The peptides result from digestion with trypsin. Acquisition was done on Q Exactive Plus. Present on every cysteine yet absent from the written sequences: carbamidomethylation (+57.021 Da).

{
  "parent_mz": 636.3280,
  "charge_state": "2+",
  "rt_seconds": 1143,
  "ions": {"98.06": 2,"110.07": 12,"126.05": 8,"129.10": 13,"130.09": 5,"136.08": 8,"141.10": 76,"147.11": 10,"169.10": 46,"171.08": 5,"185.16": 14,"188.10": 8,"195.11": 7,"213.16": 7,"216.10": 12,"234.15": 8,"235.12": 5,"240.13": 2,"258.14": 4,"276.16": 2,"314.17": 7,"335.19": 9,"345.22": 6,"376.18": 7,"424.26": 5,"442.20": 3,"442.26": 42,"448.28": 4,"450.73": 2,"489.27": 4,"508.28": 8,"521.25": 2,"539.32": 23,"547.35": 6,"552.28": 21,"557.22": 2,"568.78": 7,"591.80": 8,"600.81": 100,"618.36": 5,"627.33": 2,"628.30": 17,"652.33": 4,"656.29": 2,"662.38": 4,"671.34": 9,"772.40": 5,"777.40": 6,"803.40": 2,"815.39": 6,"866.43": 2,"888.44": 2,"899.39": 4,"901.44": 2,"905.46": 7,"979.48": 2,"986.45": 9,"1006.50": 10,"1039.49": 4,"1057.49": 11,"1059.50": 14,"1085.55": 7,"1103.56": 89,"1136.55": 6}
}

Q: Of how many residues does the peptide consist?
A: 12 residues long.

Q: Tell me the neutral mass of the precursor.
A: 1270.641 Da; that is (m/z − 1.00728) times 2.

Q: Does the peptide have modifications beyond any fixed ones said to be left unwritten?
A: No, none to report.

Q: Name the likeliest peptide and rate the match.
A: APPTQDDVLTSK
Match confidence: 0.99
Other possibilities: -

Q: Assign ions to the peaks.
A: 600.81 is y11²⁺; 1103.56 is y10; 141.10 is a2; 169.10 is b2; 552.28 is y10²⁺; 185.16 is internal VL-CO; 129.10 is y1-H2O; 147.11 is y1; 1006.50 is y9; 335.19 is y3; 591.80 is y11-H2O²⁺; 234.15 is y2; 213.16 is internal VL; 195.11 is internal PP; 905.46 is y8; 1085.55 is y10-H2O; 777.40 is y7; 547.35 is y5; 130.09 is y1-NH3; 662.38 is y6; 448.28 is y4; 888.44 is y8-NH3; 627.33 is precursor-H2O²⁺; 656.29 is internal PTQDDV; 557.22 is internal PTQDD

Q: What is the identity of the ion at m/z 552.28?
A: m/z 552.28 = y10²⁺; the last 10 residues (PTQDDVLTSK), charge 2+.

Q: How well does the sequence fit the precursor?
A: Theoretical m/z 636.3275; mass error +0.7 ppm.

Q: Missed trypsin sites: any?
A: No.

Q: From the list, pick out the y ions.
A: y1, y2, y3, y4, y5, y6, y7, y8, y9, y10 and y11.